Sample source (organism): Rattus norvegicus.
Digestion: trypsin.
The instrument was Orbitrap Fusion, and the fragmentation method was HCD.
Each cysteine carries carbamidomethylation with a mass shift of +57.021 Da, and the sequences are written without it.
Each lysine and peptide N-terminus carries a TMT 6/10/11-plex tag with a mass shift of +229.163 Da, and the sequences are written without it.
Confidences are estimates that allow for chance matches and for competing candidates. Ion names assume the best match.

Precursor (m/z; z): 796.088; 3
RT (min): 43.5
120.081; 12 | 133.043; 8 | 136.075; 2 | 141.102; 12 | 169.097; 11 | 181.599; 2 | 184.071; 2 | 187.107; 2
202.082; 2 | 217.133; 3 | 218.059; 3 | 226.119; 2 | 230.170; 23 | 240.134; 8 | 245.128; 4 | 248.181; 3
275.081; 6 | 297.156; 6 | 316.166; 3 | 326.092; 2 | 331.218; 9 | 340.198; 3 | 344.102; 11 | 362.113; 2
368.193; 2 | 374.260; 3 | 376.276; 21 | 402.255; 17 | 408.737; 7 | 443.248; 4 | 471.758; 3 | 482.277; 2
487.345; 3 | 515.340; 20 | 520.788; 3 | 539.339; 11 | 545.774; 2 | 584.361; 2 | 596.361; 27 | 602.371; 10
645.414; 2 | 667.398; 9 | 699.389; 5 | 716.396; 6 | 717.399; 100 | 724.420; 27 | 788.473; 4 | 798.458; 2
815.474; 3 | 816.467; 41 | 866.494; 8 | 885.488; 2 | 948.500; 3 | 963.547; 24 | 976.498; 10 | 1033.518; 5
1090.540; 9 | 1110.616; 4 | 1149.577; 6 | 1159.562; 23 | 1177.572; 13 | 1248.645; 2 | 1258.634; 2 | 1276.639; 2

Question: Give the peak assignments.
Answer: 120.081 F immonium; 133.043 C(cam) immonium; 136.075 Y immonium; 141.102 internal PA-28; 169.097 internal PA; 184.071 internal GGS-18; 187.107 internal SV; 202.082 internal GGS; 217.133 internal FP-28; 218.059 internal CG; 230.170 intact tag; 240.134 internal PAA; 245.128 internal FP; 275.081 internal CGG; 297.156 internal PAAG; 316.166 internal FPA; 331.218 b1; 362.113 internal CGGS; 368.193 internal PAAGA; 374.260 a2; 376.276 y1; 402.255 b2; 482.277 y8(2+); 487.345 a3; 515.340 b3; 539.339 y2; 584.361 b4-18; 596.361 y3; 602.371 b4; 667.398 y4; 699.389 b5-18; 717.399 b5; 724.420 y5; 788.473 a6; 798.458 b6-18; 816.467 b6; 866.494 y7; 948.500 a7; 963.547 y8; 976.498 b7; 1033.518 b8; 1090.540 b9; 1110.616 y9; 1149.577 a10; 1159.562 b10-18; 1177.572 b10; 1248.645 a11; 1258.634 b11-18; 1276.639 b11

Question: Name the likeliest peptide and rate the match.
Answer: TALSDVCGGSVFPAAGAGYK
Confidence: confident

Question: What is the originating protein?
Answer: inositol-1,4-bisphosphate 1-phosphatase (Inpp1, A0ABK0LV86), residues 318 to 337.

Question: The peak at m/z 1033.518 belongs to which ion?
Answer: That's b8 at m/z 1033.518, in other words the first 8 residues (TALSDVCG), charge 1+.

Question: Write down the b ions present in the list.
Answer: b1, b2, b3, b4, b5, b6, b7, b8, b9, b10 and b11.

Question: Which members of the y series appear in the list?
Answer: y1, y2, y3, y4, y5, y7, y8 and y9.